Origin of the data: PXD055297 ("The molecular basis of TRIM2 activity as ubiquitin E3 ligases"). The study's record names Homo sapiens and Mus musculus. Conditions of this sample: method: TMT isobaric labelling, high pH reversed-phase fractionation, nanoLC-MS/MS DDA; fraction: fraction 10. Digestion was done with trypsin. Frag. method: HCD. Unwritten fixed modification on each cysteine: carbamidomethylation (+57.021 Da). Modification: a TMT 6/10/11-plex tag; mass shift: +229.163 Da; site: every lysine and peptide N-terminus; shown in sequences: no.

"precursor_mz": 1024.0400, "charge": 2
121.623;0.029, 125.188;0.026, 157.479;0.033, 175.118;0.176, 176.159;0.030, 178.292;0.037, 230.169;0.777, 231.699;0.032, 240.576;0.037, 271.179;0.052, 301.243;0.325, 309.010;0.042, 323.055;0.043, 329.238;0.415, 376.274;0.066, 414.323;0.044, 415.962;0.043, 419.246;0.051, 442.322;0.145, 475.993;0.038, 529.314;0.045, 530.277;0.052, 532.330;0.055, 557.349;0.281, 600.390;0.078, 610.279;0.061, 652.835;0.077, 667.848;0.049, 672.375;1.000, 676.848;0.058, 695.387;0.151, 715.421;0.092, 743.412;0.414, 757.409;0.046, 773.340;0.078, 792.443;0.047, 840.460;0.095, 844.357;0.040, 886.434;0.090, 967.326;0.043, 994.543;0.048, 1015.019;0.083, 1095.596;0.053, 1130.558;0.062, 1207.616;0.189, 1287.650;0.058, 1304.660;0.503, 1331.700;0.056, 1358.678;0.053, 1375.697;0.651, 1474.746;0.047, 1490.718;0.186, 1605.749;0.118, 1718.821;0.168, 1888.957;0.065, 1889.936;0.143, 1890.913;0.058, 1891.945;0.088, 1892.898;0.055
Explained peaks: 175.118 = y1; 419.246 = y3; 532.330 = y4; 695.387 = y5; 1207.616 = y10; 1304.660 = y11; 652.835 = y11²⁺; 1375.697 = y12; 1490.718 = y13; 1605.749 = y14; 1718.821 = y15; 329.238 = b1; 442.322 = b2; 557.349 = b3; 672.375 = b4; 743.412 = b5; 840.460 = b6; 994.543 = b8; 1095.596 = b9; 271.179 = y2-NH3; 1287.650 = y11-NH3; 1358.678 = y12-NH3; 301.243 = a1; 414.323 = a2; 715.421 = a5; 1015.019 = precursor-H2O²⁺; 610.279 = internal PPGTQE; 230.169 = whole tag
Proposed sequence: VLDDAPPGTQEYIMLR, probability 99%
Molecular formula: C88[13C]4H148N21[15N]O28S; Precursor error: -0.2 ppm; Bonds covered: 12 of 15; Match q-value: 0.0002; Order not fixed by the main ion series: P7-G8, Q10-E11, M14-L15